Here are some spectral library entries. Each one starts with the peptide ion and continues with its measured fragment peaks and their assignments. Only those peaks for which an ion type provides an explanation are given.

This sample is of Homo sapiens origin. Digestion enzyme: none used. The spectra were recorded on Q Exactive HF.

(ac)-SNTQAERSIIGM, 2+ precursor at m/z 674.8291
1142.575 (26)(b10) 1114.578 (25)(a10) 1029.485 (100)(b9) 1004.511 (20)(y9) 1001.500 (45)(a9)
916.407 (53)(b8) 898.395 (42)(b8-H2O) 876.451 (52)(y8) 805.414 (18)(y7) 544.232 (17)(b5)
455.184 (17)(b4-H2O) 449.701 (22)(b8-H2O++) 415.194 (16)(b7++) 345.139 (18)(b3) 327.129 (24)(b3-H2O)
320.161 (20)(y3) 226.082 (36)(b2-H2O) 207.079 (88)(y2) 201.121 (24)(internal SI) 171.111 (20)(internal IG)
150.058 (71)(y1) 104.053 (21)(Imm-M)
Chance of being right: 99%